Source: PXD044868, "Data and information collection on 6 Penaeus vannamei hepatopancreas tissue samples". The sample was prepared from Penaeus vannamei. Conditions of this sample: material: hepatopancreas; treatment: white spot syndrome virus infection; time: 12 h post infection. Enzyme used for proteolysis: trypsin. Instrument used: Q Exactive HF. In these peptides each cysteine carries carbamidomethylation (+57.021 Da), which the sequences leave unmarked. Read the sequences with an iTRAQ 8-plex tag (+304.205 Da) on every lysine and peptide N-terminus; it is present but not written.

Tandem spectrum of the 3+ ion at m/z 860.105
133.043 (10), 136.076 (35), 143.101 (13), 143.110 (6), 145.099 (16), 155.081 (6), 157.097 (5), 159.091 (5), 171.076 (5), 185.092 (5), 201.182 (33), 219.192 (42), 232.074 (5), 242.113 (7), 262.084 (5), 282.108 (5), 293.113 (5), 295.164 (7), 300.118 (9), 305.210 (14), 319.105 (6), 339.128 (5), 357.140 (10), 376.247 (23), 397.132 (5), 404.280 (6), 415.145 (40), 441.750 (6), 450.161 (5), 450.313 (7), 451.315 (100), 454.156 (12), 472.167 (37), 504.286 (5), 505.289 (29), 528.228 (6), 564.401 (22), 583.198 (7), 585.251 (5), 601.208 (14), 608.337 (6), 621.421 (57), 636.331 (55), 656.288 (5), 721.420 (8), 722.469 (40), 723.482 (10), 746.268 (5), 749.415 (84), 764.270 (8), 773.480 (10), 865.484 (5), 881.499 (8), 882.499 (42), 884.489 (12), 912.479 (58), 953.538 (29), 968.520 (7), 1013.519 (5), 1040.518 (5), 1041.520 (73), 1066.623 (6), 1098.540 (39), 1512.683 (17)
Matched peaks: 451.315 -> y1 +K | 564.401 -> y2 +I | 621.421 -> y3 +G | 722.469 -> y4 +T | 882.499 -> y5 +C | 441.750 -> y5^2 | 953.538 -> y6 +A | 1066.623 -> y7 +L | 376.247 -> b1 +A | 505.289 -> b2 +E | 636.331 -> b3 +M | 749.415 -> b4 +L | 912.479 -> b5 +Y | 1041.520 -> b6 +E | 1098.540 -> b7 +G | 1512.683 -> b11 | 608.337 -> a3 | 721.420 -> a4 | 1013.519 -> a6 | 155.081 -> internal-GP | 157.097 -> internal-PS-CO | 185.092 -> internal-PS | 232.074 -> internal-AC | 242.113 -> internal-GPS | 262.084 -> internal-CT | 282.108 -> internal-PSD-H2O | 293.113 -> internal-YE | 300.118 -> internal-PSD | 319.105 -> internal-CTG | 357.140 -> internal-GPSD | 415.145 -> internal-PSDD | 528.228 -> internal-PSDDL | 133.043 -> imm. C(cam) | 136.076 -> imm. Y | 305.210 -> intact tag
Suggested sequence: AEMLYEGPSDDLACTGIK (confident)
Modified residues: only the fixed ones
Elemental formula: C97[13C]14H180N26[15N]2O37S2
Theoretical neutral mass: 2577.2916 Da
Bonds covered: 14 of 17
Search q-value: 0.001
Observed mass: 2577.293 Da
Order taken from the database: P8-D11